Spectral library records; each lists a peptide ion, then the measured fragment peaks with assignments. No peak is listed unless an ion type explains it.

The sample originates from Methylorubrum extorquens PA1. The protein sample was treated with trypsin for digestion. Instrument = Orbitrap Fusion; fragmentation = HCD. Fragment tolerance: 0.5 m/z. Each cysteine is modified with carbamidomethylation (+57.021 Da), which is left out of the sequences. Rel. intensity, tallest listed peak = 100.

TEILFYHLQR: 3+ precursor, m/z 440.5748
1) 120.3(50%) <imm F>
2) 175.1(46%) <y1>
3) 213.1(19%) <b2-H2O>
4) 231.1(61%) <b2>
5) 303.2(15%) <y2>
6) 416.4(50%) <y3>
7) 432.4(100%) <y6 2+>
8) 553.4(71%) <y4>
9) 554.4(30%) <y4 iso1>
10) 716.5(42%) <y5>
11) 863.6(49%) <y6>
Posterior probability: 99%

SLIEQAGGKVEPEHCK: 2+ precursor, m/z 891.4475
1) 173.2(28%) <a2>
2) 201.2(17%) <b2>
3) 307.0(55%) <y2>
4) 444.3(47%) <y3>
5) 571.1(23%) <b5 or y10 2+>
6) 642.4(20%) <b6>
7) 670.5(93%) <y5 or y12 2+>
8) 735.1(52%) <y13 2+>
9) 966.6(31%) <b10-NH3>
10) 983.6(25%) <b10>
11) 1112.7(100%) <b11>
12) 1113.7(27%) <b11 iso1>
13) 1140.6(57%) <y10>
14) 1211.6(63%) <y11>
15) 1450.7(15%) <y13-H2O>
Posterior probability: 99%

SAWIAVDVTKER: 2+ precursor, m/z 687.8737
1) 141.3(7%) <b2-H2O>
2) 345.1(66%) <b3>
3) 515.4(41%) <y4-H2O>
4) 529.2(10%) <b5>
5) 536.5(10%) <b10 2+>
6) 609.0(29%) <y10 2+>
7) 747.5(38%) <y6>
8) 748.3(10%) <y6 iso1>
9) 846.5(49%) <y7>
10) 847.5(13%) <y7 iso1>
11) 917.6(100%) <y8>
12) 1030.6(40%) <y9>
13) 1031.7(9%) <y9 iso1>
Posterior probability: 99%